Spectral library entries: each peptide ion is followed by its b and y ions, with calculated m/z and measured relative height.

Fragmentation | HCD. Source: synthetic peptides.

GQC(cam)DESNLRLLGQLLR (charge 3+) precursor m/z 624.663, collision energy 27
843.951; I=1000 (y14^2+),
763.936; I=338 (y13^2+),
186.087; I=241 (b2),
641.901; I=170 (y11^2+),
706.423; I=144 (y12^2+),
586.367; I=89 (y5),
346.118; I=55 (b3),
598.385; I=43 (y10^2+),
484.822; I=27 (y8^2+),
541.364; I=23 (y9^2+),
175.119; I=20 (y1),
699.451; I=18 (y6),
812.535; I=14 (y7),
590.188; I=8 (b5),
461.145; I=8 (b4),
529.346; I=7 (y4),
530.727; I=7 (b9^2+),
288.203; I=7 (y2),
643.812; I=6 (b11^2+),
587.269; I=6 (b10^2+),
401.287; I=5 (y3),
1173.532; I=3 (b10)

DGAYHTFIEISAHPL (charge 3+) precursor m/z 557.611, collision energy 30
524.283; I=1000 (y5),
792.331; I=597 (b7),
637.367; I=566 (y6),
229.155; I=558 (y2),
766.409; I=413 (y7),
1034.458; I=360 (b9),
905.415; I=360 (b8),
366.214; I=225 (y3),
645.263; I=215 (b6),
173.056; I=212 (b2),
132.102; I=193 (y1),
437.251; I=159 (y4),
544.215; I=135 (b5),
244.093; I=100 (b3),
319.187; I=78 (y6^2+),
262.645; I=67 (y5^2+),
396.669; I=56 (b7^2+),
879.493; I=53 (y8),
517.733; I=46 (b9^2+),
453.211; I=30 (b8^2+),
632.838; I=29 (y11^2+),
323.135; I=25 (b6^2+),
778.399; I=25 (y14^2+),
714.370; I=19 (y12^2+)

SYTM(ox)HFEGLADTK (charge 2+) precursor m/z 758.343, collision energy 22
248.160; I=1000 (y2),
1268.525; I=681 (b11),
633.295; I=664 (y11^2+),
1017.500; I=220 (y9),
604.330; I=220 (y6),
880.441; I=201 (y8),
733.373; I=169 (y7),
636.245; I=156 (b5),
434.225; I=155 (y4),
783.313; I=134 (b6),
912.356; I=132 (b7),
1082.461; I=77 (b9),
363.187; I=75 (y3),
1153.498; I=72 (b10),
147.113; I=45 (y1)

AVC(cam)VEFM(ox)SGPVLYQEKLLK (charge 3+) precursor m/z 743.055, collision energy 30
331.143; I=1000 (b3),
899.476; I=789 (y15^2+),
834.955; I=768 (y14^2+),
921.540; I=648 (y7),
171.113; I=569 (b2),
1029.026; I=544 (y17^2+),
147.113; I=474 (y1),
1034.625; I=437 (y8),
1374.799; I=374 (y12),
1230.746; I=356 (y10),
761.421; I=341 (y13^2+),
949.011; I=339 (y16^2+),
260.197; I=328 (y2),
758.477; I=300 (y6),
687.903; I=276 (y12^2+),
1287.767; I=253 (y11),
615.876; I=197 (y10^2+),
630.419; I=177 (y5),
501.376; I=174 (y4),
373.281; I=135 (y3),
644.387; I=129 (y11^2+),
430.212; I=112 (b4),
461.274; I=112 (y7^2+),
1521.834; I=105 (y13)

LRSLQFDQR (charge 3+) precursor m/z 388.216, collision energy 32
303.178; I=1000 (y2),
565.273; I=477 (y4),
470.309; I=450 (b4),
418.204; I=391 (y3),
357.224; I=341 (b3),
598.367; I=256 (b5),
175.119; I=225 (y1),
270.192; I=147 (b2),
693.331; I=31 (y5),
179.116; I=19 (b3^2+),
283.140; I=18 (y4^2+),
525.278; I=15 (y8^2+),
235.658; I=12 (b4^2+),
299.687; I=10 (b5^2+)

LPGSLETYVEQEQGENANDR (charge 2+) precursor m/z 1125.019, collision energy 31
1289.535; I=1000 (y11),
1388.604; I=717 (y12),
1551.667; I=574 (y13),
1652.715; I=543 (y14),
1160.493; I=470 (y10),
1068.477; I=427 (y19^2+),
775.333; I=393 (y7),
1032.434; I=382 (y9),
355.198; I=380 (b4),
1781.757; I=346 (y15),
903.391; I=337 (y8),
589.269; I=242 (y5),
175.119; I=240 (y1),
475.226; I=155 (y4),
597.324; I=151 (b6),
960.504; I=125 (b9),
1894.841; I=104 (y16),
468.282; I=98 (b5),
861.435; I=94 (b8),
404.189; I=90 (y3),
718.311; I=87 (y6),
698.372; I=79 (b7),
1089.546; I=77 (b10),
211.144; I=74 (b2),
268.166; I=46 (b3),
290.146; I=43 (y2),
1981.873; I=40 (y17),
1346.647; I=31 (b12),
1217.605; I=28 (b11)